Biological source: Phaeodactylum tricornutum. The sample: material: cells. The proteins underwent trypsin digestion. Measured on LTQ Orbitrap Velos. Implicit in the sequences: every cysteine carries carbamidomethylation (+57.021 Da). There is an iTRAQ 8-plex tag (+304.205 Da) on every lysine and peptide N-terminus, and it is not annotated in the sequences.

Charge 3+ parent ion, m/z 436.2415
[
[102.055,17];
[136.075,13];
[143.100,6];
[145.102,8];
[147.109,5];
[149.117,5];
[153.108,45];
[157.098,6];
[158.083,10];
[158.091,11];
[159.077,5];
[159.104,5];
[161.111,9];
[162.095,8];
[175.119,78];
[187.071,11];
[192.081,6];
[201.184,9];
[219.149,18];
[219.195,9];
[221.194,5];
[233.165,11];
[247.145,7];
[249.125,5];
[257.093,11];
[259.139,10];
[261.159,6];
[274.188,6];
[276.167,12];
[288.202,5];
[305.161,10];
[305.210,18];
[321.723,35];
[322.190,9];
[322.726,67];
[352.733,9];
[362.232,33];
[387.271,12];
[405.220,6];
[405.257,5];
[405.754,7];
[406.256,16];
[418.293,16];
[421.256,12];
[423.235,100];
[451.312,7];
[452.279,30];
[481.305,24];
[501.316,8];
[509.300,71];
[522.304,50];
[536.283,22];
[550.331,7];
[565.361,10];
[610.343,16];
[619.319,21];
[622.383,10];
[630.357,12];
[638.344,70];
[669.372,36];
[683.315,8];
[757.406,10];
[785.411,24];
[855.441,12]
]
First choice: FGEFVFTR 99%
Modifications: only the fixed ones | Molecular formula: C56[13C]7H91N14[15N]O15 | Error: +0.2 ppm | Bonds covered: 7 of 7 | Precursor neutral mass: 1305.703 Da
Matched peaks:
102.055	immonium E
158.091	y1-NH3
159.077	int. GE-CO
175.119	y1
187.071	int. GE
219.149	int. FV-CO
247.145	int. FV
249.125	int. FT
259.139	y2-NH3
276.167	y2
305.210	whole tag
405.220	y3-H2O
423.235	y3
452.279	b1
481.305	a2
509.300	b2
522.304	y4
638.344	b3
669.372	y5
785.411	b4
855.441	y7